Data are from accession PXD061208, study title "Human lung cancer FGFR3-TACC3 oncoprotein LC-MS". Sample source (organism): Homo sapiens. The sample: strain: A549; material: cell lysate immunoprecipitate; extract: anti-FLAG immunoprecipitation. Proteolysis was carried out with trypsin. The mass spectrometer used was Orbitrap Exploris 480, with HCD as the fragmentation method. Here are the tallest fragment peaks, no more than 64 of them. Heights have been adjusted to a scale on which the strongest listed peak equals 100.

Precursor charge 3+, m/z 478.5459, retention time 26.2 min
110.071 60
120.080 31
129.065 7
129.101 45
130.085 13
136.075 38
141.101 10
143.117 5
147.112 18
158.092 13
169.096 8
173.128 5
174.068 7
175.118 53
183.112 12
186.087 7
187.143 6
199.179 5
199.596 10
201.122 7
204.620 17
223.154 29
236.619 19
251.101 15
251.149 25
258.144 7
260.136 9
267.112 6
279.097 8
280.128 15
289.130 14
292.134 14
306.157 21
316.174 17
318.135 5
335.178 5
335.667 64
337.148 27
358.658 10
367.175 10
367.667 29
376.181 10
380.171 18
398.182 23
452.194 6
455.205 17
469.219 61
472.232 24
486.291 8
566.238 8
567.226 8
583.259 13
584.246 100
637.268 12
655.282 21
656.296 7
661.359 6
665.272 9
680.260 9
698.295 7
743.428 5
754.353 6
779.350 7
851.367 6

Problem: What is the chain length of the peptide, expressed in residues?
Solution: It has 12 residues.

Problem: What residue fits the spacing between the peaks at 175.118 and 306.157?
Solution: Taking the difference yields 131.039, in agreement with methionine (M), residue mass 131.040.

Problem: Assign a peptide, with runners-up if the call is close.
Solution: HIM[+15.9949]GQN[-17.0265]VADYMR
ID confidence: 0.85
Alternative assignments: none of these 0.15

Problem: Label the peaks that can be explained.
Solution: 110.07 = immonium H; 136.08 = immonium Y; 158.09 = y1-NH3+; 175.12 = y1+; 186.09 = GQ internal; 199.60 = b3++; 223.15 = a2+; 251.10 = DY-CO internal; 251.15 = b2+; 279.10 = DY internal; 289.13 = y2-NH3+; 292.13 = b5++; 306.16 = y2+; 380.17 = b3-H2O+; 398.18 = b3+; 452.19 = y3-NH3+; 455.21 = b4+; 469.22 = y3+; 566.24 = b5-NH3+; 583.26 = b5+; 584.25 = y4+; 637.27 = y5-H2O+; 655.28 = y5+; 754.35 = y6+; 779.35 = b7+; 851.37 = y7+

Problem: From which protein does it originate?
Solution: Large ribosomal subunit protein uL18 (RPL5, P46777), residues 198 to 209.

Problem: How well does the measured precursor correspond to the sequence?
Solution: The m/z calculates to 478.5482, so the error is -4.8 ppm.

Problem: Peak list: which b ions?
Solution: b2, b3, b4, b5 and b7.

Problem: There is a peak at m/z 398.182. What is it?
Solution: The signal at m/z 398.182 corresponds to b3+, namely the first 3 residues (HIM), charge 1+.